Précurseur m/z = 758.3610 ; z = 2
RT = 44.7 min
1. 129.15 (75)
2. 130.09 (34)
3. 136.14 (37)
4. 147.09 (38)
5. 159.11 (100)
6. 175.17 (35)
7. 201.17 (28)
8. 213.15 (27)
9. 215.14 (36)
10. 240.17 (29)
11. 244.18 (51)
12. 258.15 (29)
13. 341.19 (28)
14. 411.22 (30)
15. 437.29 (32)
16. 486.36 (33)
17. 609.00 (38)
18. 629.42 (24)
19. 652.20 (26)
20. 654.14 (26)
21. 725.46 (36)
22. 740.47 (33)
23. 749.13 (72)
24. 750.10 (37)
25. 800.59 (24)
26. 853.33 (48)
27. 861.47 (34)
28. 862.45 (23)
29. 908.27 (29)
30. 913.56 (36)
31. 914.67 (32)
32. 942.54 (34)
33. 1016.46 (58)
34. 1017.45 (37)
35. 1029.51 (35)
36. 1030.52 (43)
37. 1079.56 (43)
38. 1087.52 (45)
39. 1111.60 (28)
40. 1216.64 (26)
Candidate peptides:
  ELWAYQQSEAYK (fairly high)
Mods: none
Chemical formula: C70H98N16O22
Monoisotopic mass: 1514.7042 Da
Error: +2.2 ppm
Cleavages seen: 5 of 11
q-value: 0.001
Species: Mus musculus
Stretches of unproven order: E1-W3, Q7-Y11
Peaks accounted for: 147.09 y1; 725.46 y6; 853.33 y7; 1016.46 y8; 1087.52 y9; 129.15 y1-H2O; 411.22 b3-H2O; 215.14 a2; 749.13 parent-H2O 2+; 136.14 imm Y; 159.11 imm W; 1017.45 y8 isotope

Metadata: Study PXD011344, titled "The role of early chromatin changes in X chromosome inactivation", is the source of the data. The sample comes from Mus musculus. Sample details: strain: TX1072 female embryonic stem cell line or derived clone; material: embryonic stem cell nuclear extract; extract: anti-FLAG immunoprecipitation, on-bead digest. Cleaved with trypsin. The measurements used Orbitrap Fusion as the mass spectrometer and HCD for fragmentation. Fragment masses are of low resolution, good to about 0.5 m/z.